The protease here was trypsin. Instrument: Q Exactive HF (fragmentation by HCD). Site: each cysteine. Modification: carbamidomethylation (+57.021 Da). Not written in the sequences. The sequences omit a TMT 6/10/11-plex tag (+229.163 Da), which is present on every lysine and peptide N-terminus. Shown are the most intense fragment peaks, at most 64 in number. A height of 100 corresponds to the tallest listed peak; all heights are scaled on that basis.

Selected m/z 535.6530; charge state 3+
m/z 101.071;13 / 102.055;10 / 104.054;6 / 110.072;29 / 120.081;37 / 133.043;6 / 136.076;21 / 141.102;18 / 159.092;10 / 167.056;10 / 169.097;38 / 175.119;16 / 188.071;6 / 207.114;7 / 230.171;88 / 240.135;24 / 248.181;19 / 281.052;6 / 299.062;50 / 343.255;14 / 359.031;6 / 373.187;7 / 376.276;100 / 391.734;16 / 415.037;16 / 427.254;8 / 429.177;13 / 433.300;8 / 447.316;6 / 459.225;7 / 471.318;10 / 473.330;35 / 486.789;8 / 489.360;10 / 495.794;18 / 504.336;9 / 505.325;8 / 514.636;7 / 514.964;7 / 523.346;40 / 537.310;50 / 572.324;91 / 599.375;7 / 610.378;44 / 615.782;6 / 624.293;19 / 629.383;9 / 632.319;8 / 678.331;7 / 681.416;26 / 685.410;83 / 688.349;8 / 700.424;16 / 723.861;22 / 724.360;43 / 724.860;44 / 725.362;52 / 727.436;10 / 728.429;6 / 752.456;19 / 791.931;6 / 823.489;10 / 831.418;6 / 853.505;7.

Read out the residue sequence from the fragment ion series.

The precursor sits at m/z 535.6530 with charge 3+, so the neutral mass is 1603.937 Da.

y series, C-terminal end first, starting from the mass of water plus a proton (19.018):
y1 376.276: +357.258 = K(+229.16)
y2 523.346: +147.070 = F
y3 610.378: +87.032 = S
y4 681.416: +71.038 = A
y5 752.456: +71.040 = A
y6 823.489: +71.033 = A
Taking the last y ion from MH+ leaves 781.46 = a stretch of undetermined residues

b fragments, read from the N-terminus, starting with one proton (1.007):
b? 572.324: +571.317 = a stretch of undetermined residues
b? 685.410: +113.086 = L/I
b? 853.505: +168.095 = tentatively A + P, order unknown

From b 685.410, y 823.489 and the neutral mass: 97.05 = P

That gives (571.317 Da)LPAAASFK; these steps do not settle the rest. Read L as L or I.

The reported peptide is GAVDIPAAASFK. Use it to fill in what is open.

Gap 571.317 -> [TMT6plex]-GAVD (571.317)
Whole peptide: calculated 1603.934 Da, measured 1603.937.

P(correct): 99%
Explained peaks:
| m/z | ion |
|---|---|
| 376.276 | y1 |
| 572.324 | b4 |
| 230.171 | whole tag |
| 685.410 | b5 |
| 610.378 | y3 |
| 523.346 | y2 |
| 120.081 | F immonium |
| 681.416 | y4 |
| 240.135 | int(PAA) |
| 752.456 | y5 |
| 823.489 | y6 |
| 853.505 | b7 |